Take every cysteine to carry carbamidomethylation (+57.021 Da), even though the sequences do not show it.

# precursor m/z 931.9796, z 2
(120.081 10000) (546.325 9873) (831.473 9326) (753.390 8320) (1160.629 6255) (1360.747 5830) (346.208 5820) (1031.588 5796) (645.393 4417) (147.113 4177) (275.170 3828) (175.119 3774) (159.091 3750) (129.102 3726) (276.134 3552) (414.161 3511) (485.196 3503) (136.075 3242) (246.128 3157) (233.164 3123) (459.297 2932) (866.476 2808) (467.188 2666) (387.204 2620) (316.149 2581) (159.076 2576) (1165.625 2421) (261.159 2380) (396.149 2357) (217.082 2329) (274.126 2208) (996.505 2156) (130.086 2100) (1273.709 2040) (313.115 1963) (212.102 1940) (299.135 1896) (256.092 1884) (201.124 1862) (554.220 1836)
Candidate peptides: {"DGTGTASLETVWVSLAGAK": 0.99}
Mass error: +1.3 ppm; Explained intensity: 58%; Backbone bonds with an ion: 11 of 18; Precursor neutral mass: 1861.945 Da
Assignments:
- 546.325: y(6)+
- 831.473: y(8)+
- 1160.629: y(11)+
- 1360.747: y(13)+
- 346.208: y(4)+
- 1031.588: y(10)+
- 645.393: y(7)+
- 147.113: y(1)+
- 275.170: y(3)+
- 159.091: immonium W
- 129.102: y(1)-H2O+
- 414.161: b(5)-H2O+
- 485.196: b(6)-H2O+
- 459.297: y(5)+
- 387.204: int(TVW)
- 159.076: int(GT)
- 130.086: y(1)-NH3+
- 1273.709: y(12)+
- 313.115: b(4)-H2O+
- 256.092: b(3)-H2O+
- 201.124: y(2)-NH3+

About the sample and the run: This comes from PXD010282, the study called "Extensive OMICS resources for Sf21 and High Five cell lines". The study's record names Spodoptera frugiperda and Trichoplusia ni. Sample conditions: strain: Sf21; material: cells; extract: tryptic peptides, high pH reversed-phase prefractionated; method: MaxQuant Andromeda peak list, HCD FTMS. Protease: trypsin. Peaks come from MaxQuant's processed lists, in which most multiply charged fragments are given as 1+.